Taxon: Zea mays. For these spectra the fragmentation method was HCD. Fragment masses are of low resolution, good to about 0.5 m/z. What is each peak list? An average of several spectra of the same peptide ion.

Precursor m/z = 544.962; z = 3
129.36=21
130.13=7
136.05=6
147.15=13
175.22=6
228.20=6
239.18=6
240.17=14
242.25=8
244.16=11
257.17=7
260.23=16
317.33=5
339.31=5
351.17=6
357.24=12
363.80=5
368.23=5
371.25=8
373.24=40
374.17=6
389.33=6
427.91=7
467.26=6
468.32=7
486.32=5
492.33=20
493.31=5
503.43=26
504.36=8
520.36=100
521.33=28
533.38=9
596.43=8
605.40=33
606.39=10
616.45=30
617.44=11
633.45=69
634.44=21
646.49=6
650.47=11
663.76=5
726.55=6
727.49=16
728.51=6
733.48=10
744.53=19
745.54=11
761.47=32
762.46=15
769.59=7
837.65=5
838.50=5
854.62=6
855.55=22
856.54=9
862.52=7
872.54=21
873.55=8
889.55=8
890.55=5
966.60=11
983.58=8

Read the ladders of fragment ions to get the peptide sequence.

From precursor m/z 544.962 and charge 3+, the neutral mass comes to 1631.864 Da.

The y series is read from the C-terminus and starts from water plus a proton (19.018):
y1 147.15: +128.13 = K/Q
y2 260.23: +113.08 = L/I
y3 389.33: +129.10 = E
y4 503.43: +114.10 = N
y5 616.45: +113.02 = L/I
y6 744.53: +128.08 = K/Q
y7 872.54: +128.01 = K/Q
From the last y ion up to MH+: 760.33 = an unresolved gap

b series | from N-terminus | start H+ (1.007):
b2 244.16: +243.15 = a gap that fits D + K/Q, or E + N, or G + W, or R + S (order open)
b3 373.24: +129.08 = E
b4 520.36: +147.12 = F
b5 633.45: +113.09 = L/I
b6 761.47: +128.02 = K/Q
b7 889.55: +128.08 = K/Q

These steps get as far as <243.15>EFL(K/Q)(K/Q)(K/Q)LNEL(K/Q), leaving the gaps open. L = Leu or Ile.

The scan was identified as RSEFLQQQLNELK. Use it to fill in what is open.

Gap 243.15 -> RS (243.133)
The whole peptide comes to 1631.863 Da, against 1631.864 measured.

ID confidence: 0.99
Annotated peaks: 147.15: y1, 260.23: y2, 389.33: y3, 503.43: y4, 616.45: y5, 744.53: y6, 872.54: y7, 244.16: b2, 373.24: b3, 520.36: b4, 633.45: b5, 317.33: b5(2+), 761.47: b6, 889.55: b7, 242.25: y2-18, 371.25: y3-18, 486.32: y4-17, 727.49: y6-17, 363.80: y6-18(2+), 855.55: y7-17, 983.58: y8-17, 605.40: a5, 374.17: b3 isotope, 504.36: y4 isotope, 521.33: b4 isotope, 617.44: y5 isotope, 634.44: b5 isotope, 728.51: y6-17 isotope, 745.54: y6 isotope, 762.46: b6 isotope, 856.54: y7-17 isotope, 873.55: y7 isotope, 890.55: b7 isotope